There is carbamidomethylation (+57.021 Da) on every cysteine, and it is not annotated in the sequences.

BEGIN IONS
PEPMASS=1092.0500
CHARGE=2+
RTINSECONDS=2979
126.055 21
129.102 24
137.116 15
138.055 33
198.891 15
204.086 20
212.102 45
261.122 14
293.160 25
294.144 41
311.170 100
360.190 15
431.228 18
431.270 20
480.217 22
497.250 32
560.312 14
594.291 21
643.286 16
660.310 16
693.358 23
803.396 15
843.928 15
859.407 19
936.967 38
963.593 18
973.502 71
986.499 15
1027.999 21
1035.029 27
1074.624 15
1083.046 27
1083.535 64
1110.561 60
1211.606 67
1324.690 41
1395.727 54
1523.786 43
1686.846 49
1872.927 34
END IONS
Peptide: NPVWYQALTHGLNEEQRK
Confidence: 99%
Elemental formula: C97H147N29O29
Intensity explained: 80%
Protein match: Importin-7 (IPO7, O95373)
Position in protein: 973-990
Observed mass: 2182.085 Da
Order not fixed by the main ion series: G11-L12, N13-E14, Q16-K18
Annotation:
mz,ion
129.102,y1-H2O
212.102,b2
293.160,b3-H2O
294.144,b3-NH3
311.170,b3
431.270,y3
480.217,b4-NH3
497.250,b4
560.312,y4
643.286,b5-NH3
660.310,b5
803.396,y6
843.928,y14²⁺
859.407,b7
936.967,y15²⁺
973.502,y8
986.499,y16²⁺
1035.029,y17²⁺
1083.046,prec-H2O²⁺
1083.535,prec-NH3²⁺
1110.561,y9
1211.606,y10
1324.690,y11
1395.727,y12
1523.786,y13
1686.846,y14
1872.927,y15

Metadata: Species: Homo sapiens. Sample conditions: strain: HEK293; material: cells; extract: total proteome; method: SILAC labelling; fraction: 12. The protease here was trypsin. Ions fragmented via HCD.